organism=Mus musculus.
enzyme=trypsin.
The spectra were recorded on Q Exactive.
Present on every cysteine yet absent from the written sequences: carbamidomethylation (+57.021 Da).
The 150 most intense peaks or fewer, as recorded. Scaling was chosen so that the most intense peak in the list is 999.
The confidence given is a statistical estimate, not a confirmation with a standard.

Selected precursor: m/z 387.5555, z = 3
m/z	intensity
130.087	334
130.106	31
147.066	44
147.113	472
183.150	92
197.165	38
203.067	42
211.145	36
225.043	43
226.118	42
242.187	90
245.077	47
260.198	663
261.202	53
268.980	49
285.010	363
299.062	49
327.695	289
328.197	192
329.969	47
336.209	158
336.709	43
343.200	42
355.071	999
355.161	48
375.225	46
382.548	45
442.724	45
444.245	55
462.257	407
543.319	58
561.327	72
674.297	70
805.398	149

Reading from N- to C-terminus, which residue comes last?
Lysine [K].

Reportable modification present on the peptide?
No, nothing to report.

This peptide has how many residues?
The peptide has 10 residues.

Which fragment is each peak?
147.113 is y1 +K, 260.198 is y2 +L, 375.225 is y3 +D, 462.257 is y4 +S, 561.327 is y5 +V, 805.398 is y7 +DE, 130.087 is y1-NH3, 242.187 is y2-H2O, 444.245 is y4-H2O, 543.319 is y5-H2O, 211.145 is b2-NH3, 442.724 is b8-NH3++, 203.067 is int SD, 245.077 is int DE, 343.200 is int VKD, 261.202 is y2 isotope

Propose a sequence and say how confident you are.
KVKDEVSDLK
Confidence in the match: 99%
Runners-up: nothing close

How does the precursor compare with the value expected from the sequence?
Calculation gives m/z 387.5556, hence an error of -0.2 ppm.